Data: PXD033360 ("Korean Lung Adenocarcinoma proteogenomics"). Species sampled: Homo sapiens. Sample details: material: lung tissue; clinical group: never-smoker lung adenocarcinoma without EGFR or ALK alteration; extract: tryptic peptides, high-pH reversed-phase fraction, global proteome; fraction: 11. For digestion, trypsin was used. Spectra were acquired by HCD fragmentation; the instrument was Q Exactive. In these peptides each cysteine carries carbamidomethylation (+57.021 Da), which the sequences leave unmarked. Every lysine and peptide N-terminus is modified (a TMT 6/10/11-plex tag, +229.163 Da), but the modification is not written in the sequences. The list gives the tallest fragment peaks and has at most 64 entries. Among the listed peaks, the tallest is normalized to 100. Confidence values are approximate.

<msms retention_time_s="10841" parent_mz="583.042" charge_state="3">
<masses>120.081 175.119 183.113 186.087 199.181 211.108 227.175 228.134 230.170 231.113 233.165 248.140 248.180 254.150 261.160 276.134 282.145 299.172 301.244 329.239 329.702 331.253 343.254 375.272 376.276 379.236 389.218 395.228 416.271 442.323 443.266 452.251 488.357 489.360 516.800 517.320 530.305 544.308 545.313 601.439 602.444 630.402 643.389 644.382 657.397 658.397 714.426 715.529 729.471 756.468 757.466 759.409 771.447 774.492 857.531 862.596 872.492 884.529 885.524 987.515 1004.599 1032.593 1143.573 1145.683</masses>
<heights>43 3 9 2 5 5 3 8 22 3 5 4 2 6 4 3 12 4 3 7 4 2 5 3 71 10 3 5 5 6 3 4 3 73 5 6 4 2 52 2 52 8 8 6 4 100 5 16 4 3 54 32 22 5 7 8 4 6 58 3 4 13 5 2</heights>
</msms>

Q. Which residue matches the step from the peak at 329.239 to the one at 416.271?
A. The distance between the peaks is 87.032, which fits the residue mass of serine (S), 87.032.

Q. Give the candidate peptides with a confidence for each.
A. VSELVQFLLIK
Certainty: firm, 99%

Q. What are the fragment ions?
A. imm. F (120.08) | int LL-CO (199.18) | int LL (227.18) | int VQ (228.13) | cleaved tag (230.17) | int FL-CO (233.17) | int QF-CO (248.14) | int FL (261.16) | int QF (276.13) | a(1) (301.24) | b(1) (329.24) | y(1) (376.28) | int QFL (389.22) | b(2) (416.27) | y(2) (489.36) | a(3) (517.32) | b(3) (545.31) | y(3) (602.44) | a(4) (630.40) | b(4) (658.40) | y(4) (715.53) | a(5) (729.47) | b(5) (757.47) | a(6) (857.53) | y(5) (862.60) | b(6) (885.52) | a(7) (1004.60) | b(7) (1032.59) | b(8) (1145.68)

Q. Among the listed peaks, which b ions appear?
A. b1, b2, b3, b4, b5, b6, b7 and b8.

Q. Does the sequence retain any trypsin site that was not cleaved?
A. None were missed.

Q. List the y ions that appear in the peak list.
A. y1, y2, y3, y4 and y5.